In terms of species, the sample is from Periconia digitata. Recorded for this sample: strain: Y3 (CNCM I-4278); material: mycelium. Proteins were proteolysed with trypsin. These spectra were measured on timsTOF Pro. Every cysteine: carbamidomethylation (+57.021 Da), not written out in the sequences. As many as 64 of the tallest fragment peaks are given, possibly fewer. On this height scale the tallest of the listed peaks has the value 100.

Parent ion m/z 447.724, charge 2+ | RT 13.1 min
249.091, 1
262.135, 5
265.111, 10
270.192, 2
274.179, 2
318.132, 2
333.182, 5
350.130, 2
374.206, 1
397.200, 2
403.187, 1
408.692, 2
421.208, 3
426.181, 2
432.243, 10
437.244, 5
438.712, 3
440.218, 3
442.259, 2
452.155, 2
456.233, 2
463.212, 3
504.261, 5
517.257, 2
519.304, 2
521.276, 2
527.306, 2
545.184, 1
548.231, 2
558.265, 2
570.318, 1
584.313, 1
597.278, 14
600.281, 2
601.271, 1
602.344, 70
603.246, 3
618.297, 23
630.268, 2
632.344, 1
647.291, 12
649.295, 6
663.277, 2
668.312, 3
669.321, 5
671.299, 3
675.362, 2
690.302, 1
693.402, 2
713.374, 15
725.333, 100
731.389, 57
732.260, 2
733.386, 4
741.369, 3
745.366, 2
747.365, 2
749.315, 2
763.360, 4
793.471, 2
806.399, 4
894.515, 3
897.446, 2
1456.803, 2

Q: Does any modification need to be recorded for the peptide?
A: The answer is no.

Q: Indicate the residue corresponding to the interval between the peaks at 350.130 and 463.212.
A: The separation is 113.082, consistent with leucine or isoleucine (L/I) at residue mass 113.084.

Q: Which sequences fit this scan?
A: YEGLVADK
Match probability: 99%

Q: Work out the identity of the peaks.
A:
  262.14 y2
  265.11 a2
  333.18 y3
  350.13 b3
  432.24 y4
  463.21 b4
  527.31 y5-H2O
  602.34 y6
  713.37 y7-H2O
  731.39 y7

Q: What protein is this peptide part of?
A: Ribosomal eL28/Mak16 domain-containing protein (PDIGIT_LOCUS6540, A0A9W4XIS7), residues 76 to 83.